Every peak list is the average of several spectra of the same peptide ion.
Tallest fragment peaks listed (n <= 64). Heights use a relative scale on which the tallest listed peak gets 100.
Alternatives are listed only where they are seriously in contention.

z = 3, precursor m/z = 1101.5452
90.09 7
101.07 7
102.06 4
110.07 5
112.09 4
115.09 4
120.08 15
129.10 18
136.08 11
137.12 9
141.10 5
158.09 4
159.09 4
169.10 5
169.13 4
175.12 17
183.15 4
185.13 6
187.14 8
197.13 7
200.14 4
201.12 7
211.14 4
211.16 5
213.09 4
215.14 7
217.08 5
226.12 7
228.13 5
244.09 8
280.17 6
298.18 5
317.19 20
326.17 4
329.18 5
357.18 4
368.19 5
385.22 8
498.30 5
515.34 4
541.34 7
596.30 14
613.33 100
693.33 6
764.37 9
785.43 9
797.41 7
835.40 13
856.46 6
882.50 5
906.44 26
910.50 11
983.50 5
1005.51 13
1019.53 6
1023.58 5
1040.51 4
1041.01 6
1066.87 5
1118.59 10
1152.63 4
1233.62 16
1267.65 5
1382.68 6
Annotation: 175.12 -> y1+ +R, 317.19 -> y3+ +AA, 693.33 -> y6+ +FND, 764.37 -> y7+ +A, 835.40 -> y8+ +A, 906.44 -> y9+ +A, 1005.51 -> y10+ +V, 1118.59 -> y11+ +L, 1233.62 -> y12+ +D, 385.22 -> b3+ +RVE, 498.30 -> b4+ +I, 613.33 -> b5+ +D, 797.41 -> b7+ +PS, 910.50 -> b8+ +L, 1023.58 -> b9+ +L, 1152.63 -> b10+ +E, 1267.65 -> b11+ +D, 1382.68 -> b12+ +D, 158.09 -> y1-NH3+, 120.08 -> b2-NH3++, 368.19 -> b3-NH3+, 596.30 -> b5-NH3+, 882.50 -> a8+, 201.12 -> int. SL, 213.09 -> int. DP, 280.17 -> int. PSL-H2O, 298.18 -> int. PSL, 326.17 -> int. IDP, 102.06 -> imm E, 112.09 -> imm R-NH3
Interpretation: RVEIDPSLLEDDKEM(cam)LEDLVAAAFNDAAR
Confidence: 60%
Next best: RVEIDPSLLEDDK(cam)EMLEDLVAAAFNDAAR (prob. 25%); RVEIDPSLLEDDKEMLE(cam)DLVAAAFNDAAR (prob. 5%); RVEIDPSLLEDDKE(cam)MLEDLVAAAFNDAAR (prob. 5%)
The site of the modification is ambiguous.
From protein: Nucleoid-associated protein YbaB (ybaB, P0A8B5)

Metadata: Organism of origin: Escherichia coli. Fragmentation was carried out by HCD.